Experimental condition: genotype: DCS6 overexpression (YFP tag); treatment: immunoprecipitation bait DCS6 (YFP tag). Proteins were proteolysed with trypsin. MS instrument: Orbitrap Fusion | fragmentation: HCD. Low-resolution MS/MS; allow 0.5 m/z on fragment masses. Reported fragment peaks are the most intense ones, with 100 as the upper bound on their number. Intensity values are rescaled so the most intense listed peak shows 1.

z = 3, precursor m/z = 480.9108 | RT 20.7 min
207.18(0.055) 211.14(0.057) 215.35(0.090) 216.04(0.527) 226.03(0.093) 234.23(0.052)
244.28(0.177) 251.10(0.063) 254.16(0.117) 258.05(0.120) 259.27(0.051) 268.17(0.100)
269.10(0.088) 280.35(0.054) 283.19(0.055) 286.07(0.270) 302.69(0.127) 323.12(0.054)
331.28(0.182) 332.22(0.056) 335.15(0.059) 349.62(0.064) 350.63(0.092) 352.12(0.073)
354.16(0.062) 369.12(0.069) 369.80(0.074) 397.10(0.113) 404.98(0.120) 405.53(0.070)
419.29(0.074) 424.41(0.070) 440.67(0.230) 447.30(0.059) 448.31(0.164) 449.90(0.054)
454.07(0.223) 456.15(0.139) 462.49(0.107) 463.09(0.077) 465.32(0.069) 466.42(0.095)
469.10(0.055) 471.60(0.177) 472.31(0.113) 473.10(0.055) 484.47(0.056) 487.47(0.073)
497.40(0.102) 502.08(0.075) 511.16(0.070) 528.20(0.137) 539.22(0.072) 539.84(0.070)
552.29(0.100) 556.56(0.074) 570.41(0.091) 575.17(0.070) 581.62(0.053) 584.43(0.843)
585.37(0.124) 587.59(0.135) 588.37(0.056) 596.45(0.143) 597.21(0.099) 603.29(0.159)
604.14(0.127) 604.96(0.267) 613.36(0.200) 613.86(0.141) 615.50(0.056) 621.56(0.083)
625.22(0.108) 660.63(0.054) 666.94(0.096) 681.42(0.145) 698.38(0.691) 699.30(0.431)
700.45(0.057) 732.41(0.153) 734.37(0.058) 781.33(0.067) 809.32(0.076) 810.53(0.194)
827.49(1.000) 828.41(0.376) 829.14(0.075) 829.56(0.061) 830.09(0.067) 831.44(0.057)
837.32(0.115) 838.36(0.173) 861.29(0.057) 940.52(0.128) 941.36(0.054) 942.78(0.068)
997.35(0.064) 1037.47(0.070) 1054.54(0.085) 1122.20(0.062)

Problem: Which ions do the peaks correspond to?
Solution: y2 = 234.23 | y3 = 331.28 | y4^2+ = 244.28 | y5 = 584.43 | y6 = 698.38 | y7 = 827.49 | y8 = 940.52 | y9 = 1054.54 | y9^2+ = 528.20 | y11^2+ = 613.36 | b2 = 216.04 | y5 isotope = 585.37 | y7 isotope = 828.41 | y8 isotope = 941.36

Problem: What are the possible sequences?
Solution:
#1 SQNGNIENPRPSK - 0.99

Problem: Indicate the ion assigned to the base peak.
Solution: The peak at m/z 827.49 belongs to y7, i.e. the last 7 residues (ENPRPSK), charge 1+.

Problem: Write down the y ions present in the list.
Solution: y2, y3, y4, y5, y6, y7, y8, y9 and y11.

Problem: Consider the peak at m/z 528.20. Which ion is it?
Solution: At m/z 528.20: y9^2+, corresponding to the last 9 residues (NIENPRPSK), charge 2+.

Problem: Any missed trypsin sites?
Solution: Missed sites: 0.